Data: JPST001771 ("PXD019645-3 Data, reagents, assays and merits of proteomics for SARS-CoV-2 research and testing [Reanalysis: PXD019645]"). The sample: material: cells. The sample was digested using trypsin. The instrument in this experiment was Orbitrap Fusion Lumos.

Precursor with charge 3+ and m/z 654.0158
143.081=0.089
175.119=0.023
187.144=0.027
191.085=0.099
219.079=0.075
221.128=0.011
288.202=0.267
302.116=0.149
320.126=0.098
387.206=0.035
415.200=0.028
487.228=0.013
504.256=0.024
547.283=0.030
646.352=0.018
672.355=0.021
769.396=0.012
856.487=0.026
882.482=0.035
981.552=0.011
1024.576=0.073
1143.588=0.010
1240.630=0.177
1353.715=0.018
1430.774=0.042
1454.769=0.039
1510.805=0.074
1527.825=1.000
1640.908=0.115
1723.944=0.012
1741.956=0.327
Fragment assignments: 175.119 is y1 +R, 288.202 is y2 +L, 547.283 is y5 +SGD, 646.352 is y6 +V, 856.487 is y8 +PL, 1024.576 is y10 +PA, 1430.774 is y13 +SYR, 1527.825 is y14 +P, 1640.908 is y15 +L, 1741.956 is y16 +T, 219.079 is b2 +SM, 320.126 is b3 +T, 1510.805 is y14-NH3, 1723.944 is y16-H2O, 302.116 is b3-H2O, 415.200 is b4-H2O, 191.085 is a2, 504.256 is internal-PSYR
Call: SMTLPSYRPAPLVSGDLR
P(correct): 99%
Precursor neutral mass: 1959.026 Da
Order taken from the database: S1-M2, S6-R8, P9-A10, P11-L12, S14-D16